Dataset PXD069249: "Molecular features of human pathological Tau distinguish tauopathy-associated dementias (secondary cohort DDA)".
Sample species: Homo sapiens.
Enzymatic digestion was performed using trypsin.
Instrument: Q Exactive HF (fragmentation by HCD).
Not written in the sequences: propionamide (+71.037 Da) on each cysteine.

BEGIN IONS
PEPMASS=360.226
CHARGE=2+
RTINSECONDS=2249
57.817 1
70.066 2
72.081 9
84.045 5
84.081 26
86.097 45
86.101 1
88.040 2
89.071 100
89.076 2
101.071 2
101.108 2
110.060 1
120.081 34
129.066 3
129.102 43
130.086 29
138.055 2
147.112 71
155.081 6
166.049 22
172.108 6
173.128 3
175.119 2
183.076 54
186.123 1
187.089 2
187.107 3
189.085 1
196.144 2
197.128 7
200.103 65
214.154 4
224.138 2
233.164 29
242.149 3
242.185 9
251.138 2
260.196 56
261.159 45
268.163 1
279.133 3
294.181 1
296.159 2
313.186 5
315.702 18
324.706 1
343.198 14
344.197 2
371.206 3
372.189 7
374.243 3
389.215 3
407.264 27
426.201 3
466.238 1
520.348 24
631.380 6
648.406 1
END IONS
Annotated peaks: {"Imm-K-NH3": 84.08, "Imm-L/I": 86.10, "Imm-K": 101.11, "Imm-F": 120.08, "y1-H2O": 129.10, "y1-NH3": 130.09, "y1": 147.11, "a3": 214.15, "b3-H2O": 224.14, "b3": 242.15, "y2-H2O": 242.19, "y2": 260.20, "b4": 313.19, "y3": 407.26}
Candidates, best first:
1) GLAAFLK: weak, 45%
2) AAAVFIK: very weak, 10%
3) none of these: weak, 45%
Neutral mass: 718.437 Da